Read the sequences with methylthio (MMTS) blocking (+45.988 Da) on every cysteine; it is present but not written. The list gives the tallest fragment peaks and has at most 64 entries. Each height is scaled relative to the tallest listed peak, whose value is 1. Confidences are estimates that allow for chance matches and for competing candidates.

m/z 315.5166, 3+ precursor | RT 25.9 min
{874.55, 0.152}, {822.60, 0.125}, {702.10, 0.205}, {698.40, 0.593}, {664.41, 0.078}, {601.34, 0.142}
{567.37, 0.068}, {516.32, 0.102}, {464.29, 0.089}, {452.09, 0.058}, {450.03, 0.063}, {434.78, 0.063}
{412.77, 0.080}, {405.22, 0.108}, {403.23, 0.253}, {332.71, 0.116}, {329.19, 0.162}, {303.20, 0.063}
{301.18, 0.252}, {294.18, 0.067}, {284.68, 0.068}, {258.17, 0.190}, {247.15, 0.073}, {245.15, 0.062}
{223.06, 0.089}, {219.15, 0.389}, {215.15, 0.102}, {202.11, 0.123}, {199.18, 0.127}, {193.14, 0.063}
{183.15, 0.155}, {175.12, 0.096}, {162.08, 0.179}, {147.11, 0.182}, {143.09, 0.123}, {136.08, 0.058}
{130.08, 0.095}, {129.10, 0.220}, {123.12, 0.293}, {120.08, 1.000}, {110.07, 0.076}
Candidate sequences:
#1 FVPHAVFK	0.99
Error: -0.0 ppm; Residues whose order the peaks leave open: F1-V2, A5-V6
Fragment annotation: y1 = 147.11, y2 = 294.18, y4 = 464.29, y5 = 601.34, y5^2+ = 301.18, y6 = 698.40, b2 = 247.15, y1-H2O = 129.10, a2 = 219.15, int. VPHA = 405.22, immonium H = 110.07, immonium F = 120.08

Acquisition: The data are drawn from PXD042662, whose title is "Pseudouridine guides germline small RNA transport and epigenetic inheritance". Sample: Arabidopsis thaliana. Anti-GFP magnetic bead co-IP from GFP-NHP2 or Col-0 tissue; in-solution trypsin digestion (TCEP, MMTS); Evosep One 88 min gradient on C18 column; Orbitrap Exploris 480, positive mode DDA, HCD. Cleaved with trypsin. The instrument used was Orbitrap Exploris 480.